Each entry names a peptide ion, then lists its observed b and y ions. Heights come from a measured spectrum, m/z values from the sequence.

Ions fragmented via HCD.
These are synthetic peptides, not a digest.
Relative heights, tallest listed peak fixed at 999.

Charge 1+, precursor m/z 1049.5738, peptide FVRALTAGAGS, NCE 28
247.144	287	b2
403.245	739	b3
587.366	455	b5
759.451	342	b7
816.473	400	b8
944.531	999	b10

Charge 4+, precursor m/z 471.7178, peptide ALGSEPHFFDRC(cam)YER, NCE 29
175.119	54	y1
185.128	127	b2
242.150	10	b3
304.162	6	y2
329.182	5	b4
392.182	67	y5 2+
443.865	161	y9 3+
449.695	21	y6 2+
467.225	8	y3
476.216	688	y10 3+
519.230	13	y11 3+
523.230	86	y7 2+
548.240	73	y12 3+
567.248	883	y13 3+
596.764	295	y8 2+
604.942	76	y14 3+
627.255	22	y4
665.293	210	y9 2+
713.820	999	y10 2+
778.341	79	y11 2+
783.357	16	y5
821.857	39	y12 2+
850.368	70	y13 2+

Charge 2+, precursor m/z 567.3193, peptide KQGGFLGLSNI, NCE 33
132.102	333	y1
246.145	639	y2
257.161	91	b2
314.182	64	b3
333.177	267	y3
344.692	105	b7 2+
371.204	41	b4
401.235	81	b8 2+
444.751	97	b9 2+
446.261	21	y4
501.772	24	b10 2+
518.272	221	b5
616.366	29	y6
631.356	451	b6
688.378	999	b7
801.462	512	b8
888.494	266	b9
1002.537	213	b10

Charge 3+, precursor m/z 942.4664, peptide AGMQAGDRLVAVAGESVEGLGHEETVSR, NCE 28
129.066	54	b2
175.119	299	y1
260.106	75	b3
262.151	123	y2
361.219	66	y3
388.165	66	b4
429.209	337	y7 2+
450.721	44	b9 2+
457.720	257	y8 2+
459.202	78	b5
462.267	199	y4
500.256	143	b10 2+
514.262	103	y9 2+
535.774	379	b11 2+
542.773	518	y10 2+
585.308	195	b12 2+
591.310	206	y5
607.294	235	y11 2+
620.827	170	b13 2+
649.338	109	b14 2+
656.828	161	y12 2+
700.344	238	y13 2+
713.859	113	b15 2+
720.352	391	y6
757.375	132	b16 2+
793.376	145	y15 2+
828.895	171	y16 2+
857.411	341	y7
871.431	74	b18 2+
878.429	64	y17 2+
900.436	160	b9
913.948	64	y18 2+
914.433	999	y8
956.483	89	b20 2+
963.482	43	y19 2+
999.504	343	b10
1027.517	211	y9
1053.523	111	b22 2+
1070.541	433	b11
1084.538	671	y10
1118.045	105	b23 2+
1169.609	402	b12
1182.566	75	b24 2+
1184.099	67	y23 2+
1213.581	619	y11
1219.617	85	y24 2+
1240.647	258	b13
1282.624	59	b26 2+
1283.646	84	y25 2+
1297.668	117	b14
1312.649	161	y12
1399.681	142	y13
1426.711	160	b15
1513.743	88	b16
1585.745	119	y15
1656.782	91	y16
1741.854	89	b18
1798.875	54	b19

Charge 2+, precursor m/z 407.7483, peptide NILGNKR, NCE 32
175.119	200	y1
228.134	145	b2
294.185	109	y5 2+
350.727	24	y6 2+
417.257	18	y3
474.278	428	y4
587.362	999	y5

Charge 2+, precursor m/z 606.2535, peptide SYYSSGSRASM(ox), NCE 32
166.053	225	y1
251.103	599	b2
414.166	72	b3
567.255	49	y5
624.277	321	y6
711.309	693	y7
798.341	999	y8
961.404	661	y9

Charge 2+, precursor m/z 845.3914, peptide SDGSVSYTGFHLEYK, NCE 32
147.113	110	y1
203.066	279	b2
260.088	271	b3
310.176	288	y2
347.120	350	b4
439.219	96	y3
446.188	57	b5
497.753	38	y8 2+
533.220	31	b6
552.303	156	y4
579.285	36	y9 2+
622.801	99	y10 2+
672.335	54	y11 2+
689.362	267	y5
715.851	15	y12 2+
744.362	56	y13 2+
836.430	89	y6
893.452	346	y7
994.499	549	y8
1138.480	67	b11
1157.563	346	y9
1244.595	999	y10
1251.564	14	b12
1343.663	190	y11
1380.607	63	b13
1430.695	32	y12
1487.717	41	y13

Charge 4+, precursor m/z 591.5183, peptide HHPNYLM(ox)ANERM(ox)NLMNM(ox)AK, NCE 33
147.113	203	y1
218.150	78	y2
243.614	276	b4 2+
275.125	999	b2
325.146	408	b5 2+
381.688	129	b6 2+
455.205	124	b7 2+
479.228	98	y4
486.221	478	b4
570.770	30	y9 2+
572.263	26	y14 3+
635.291	89	y10 2+
649.284	877	b5
692.312	220	y11 2+
727.831	331	y12 2+
762.368	237	b6
801.349	419	y13 2+
837.396	65	y7

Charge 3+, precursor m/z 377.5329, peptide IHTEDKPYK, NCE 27
147.113	477	y1
204.118	245	y3 2+
251.150	562	b2
310.176	340	y2
325.679	292	y5 2+
407.229	993	y3
440.724	471	y7 2+
509.254	999	y8 2+
650.351	260	y5

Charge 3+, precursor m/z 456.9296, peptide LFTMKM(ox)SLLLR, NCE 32
175.119	577	y1
201.147	18	y3 2+
261.160	421	b2
288.203	389	y2
362.207	68	b3
401.287	850	y3
438.770	970	y7 2+
504.291	411	y8 2+
514.371	258	y4
554.815	991	y9 2+
601.403	999	y5
621.343	31	b5
628.349	506	y10 2+
748.439	774	y6
855.410	52	b7
876.534	447	y7
968.494	17	b8
1007.574	109	y8